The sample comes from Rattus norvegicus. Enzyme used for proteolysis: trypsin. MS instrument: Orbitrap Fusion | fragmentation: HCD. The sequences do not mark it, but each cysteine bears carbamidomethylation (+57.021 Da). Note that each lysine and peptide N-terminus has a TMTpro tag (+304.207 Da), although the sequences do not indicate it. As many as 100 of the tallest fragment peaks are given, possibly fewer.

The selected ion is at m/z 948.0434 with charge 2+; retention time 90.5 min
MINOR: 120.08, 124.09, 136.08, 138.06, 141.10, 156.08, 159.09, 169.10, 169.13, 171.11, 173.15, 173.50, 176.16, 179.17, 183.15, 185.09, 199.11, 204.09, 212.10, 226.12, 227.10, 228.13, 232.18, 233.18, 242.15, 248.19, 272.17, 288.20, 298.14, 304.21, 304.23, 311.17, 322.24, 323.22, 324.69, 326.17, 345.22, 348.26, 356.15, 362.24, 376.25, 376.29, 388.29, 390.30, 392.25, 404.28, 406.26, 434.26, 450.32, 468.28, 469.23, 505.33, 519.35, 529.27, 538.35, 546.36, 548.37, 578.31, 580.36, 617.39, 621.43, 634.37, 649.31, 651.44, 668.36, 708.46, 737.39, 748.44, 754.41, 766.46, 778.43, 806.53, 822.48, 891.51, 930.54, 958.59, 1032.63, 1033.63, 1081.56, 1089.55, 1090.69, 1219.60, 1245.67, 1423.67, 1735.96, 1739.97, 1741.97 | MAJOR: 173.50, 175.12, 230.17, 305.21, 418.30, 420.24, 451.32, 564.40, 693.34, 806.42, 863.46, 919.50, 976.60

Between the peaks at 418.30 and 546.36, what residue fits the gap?
For a gap of 128.06, the match is glutamine (Q), with residue mass 128.06.

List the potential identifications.
LQAMDPEEILK
How sure: good
Competing matches: none in contention

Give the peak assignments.
m/z 451.32: y1
m/z 564.40: y2
m/z 806.53: y4
m/z 1032.63: y6
m/z 418.30: b1
m/z 546.36: b2
m/z 617.39: b3
m/z 748.44: b4
m/z 863.46: b5
m/z 1089.55: b7
m/z 390.30: a1
m/z 356.15: internal PEE
m/z 469.23: internal PEEI
m/z 305.21: whole tag
m/z 1033.63: y6 13C
Probably mixed in: DSADLLPLDSLK (2+, m/z 948.05): b3 578.31, y3 651.44, b4 693.34, y4 766.46, b5 806.42, b6 919.50, y6 976.60